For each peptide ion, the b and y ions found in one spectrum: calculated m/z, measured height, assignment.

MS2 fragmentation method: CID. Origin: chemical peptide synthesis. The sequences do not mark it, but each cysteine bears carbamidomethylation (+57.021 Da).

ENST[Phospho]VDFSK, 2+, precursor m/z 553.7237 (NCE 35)
234.145;90 y2,244.093;40 b2,381.213;190 y3,432.181;70 y7^2
489.202;40 y8^2,496.240;999 y4,512.139;30 b4,595.309;80 y5
611.207;20 b5,726.234;20 b6,776.323;50 y6,863.355;70 y7
960.335;20 b8

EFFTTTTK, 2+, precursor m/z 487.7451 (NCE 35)
147.113;42 y1,248.160;62 y2,276.155;31 y5^2,277.118;83 b2
349.208;323 y3,423.224;31 y7^2,424.187;31 b3,450.256;999 y4
525.234;10 b4,551.304;375 y5,698.372;281 y6,727.330;52 b6
828.377;94 b7,845.440;21 y7

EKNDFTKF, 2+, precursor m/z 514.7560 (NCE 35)
166.086;270 y1,258.145;30 b2,294.181;310 y2,368.169;20 b6^2
372.188;80 b3,395.229;250 y3,432.217;390 b7^2,450.235;579 y7^2
487.215;310 b4,542.297;539 y4,634.283;60 b5,657.324;240 y5
735.331;200 b6,771.367;999 y6,863.426;370 b7

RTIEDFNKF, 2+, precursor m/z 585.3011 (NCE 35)
258.156;20 b2,294.181;150 y2,371.240;140 b3,408.224;50 y3
500.283;320 b4,502.762;100 b8^2,555.293;380 y4,615.310;999 b5
670.320;90 y5,762.378;779 b6,876.421;869 b7,1004.516;160 b8
1013.494;20 y8

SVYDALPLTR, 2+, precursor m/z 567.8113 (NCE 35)
187.108;90 b2,276.167;20 y2,350.171;70 b3,389.251;10 y3
465.198;70 b4,474.761;609 y8^2,486.303;999 y4,536.235;160 b5
599.388;310 y5,649.319;430 b6,670.425;130 y6,785.452;160 y7
859.456;20 b8,948.515;440 y8,960.504;20 b9

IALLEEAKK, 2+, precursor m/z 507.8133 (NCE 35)
147.113;20 y1,185.128;270 b2,275.208;40 y2,298.213;270 b3
346.245;80 y3,359.211;80 y6^2,411.297;40 b4,415.753;999 y7^2
451.271;609 y8^2,475.287;160 y4,540.339;30 b5,604.330;559 y5
669.382;40 b6,717.414;689 y6,740.419;120 b7,830.498;869 y7
868.514;80 b8,901.535;200 y8

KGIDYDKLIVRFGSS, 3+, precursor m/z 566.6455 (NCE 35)
193.082;21 y2,299.208;21 b3,383.216;32 y7^2,397.172;107 y4
410.714;32 b7^2,414.235;118 b4,439.758;97 y8^2,467.256;269 b8^2
503.806;204 y9^2,523.798;183 b9^2,553.273;226 y5,577.298;43 b5
642.851;183 y11^2,651.382;64 b11^2,652.341;881 y6,692.325;279 b6
700.364;150 y12^2,724.917;21 b12^2,753.427;107 b13^2,756.906;86 y13^2
765.425;784 y7,785.417;999 y14^2,796.943;215 b14^2,820.420;398 b7
878.509;269 y8,933.504;54 b8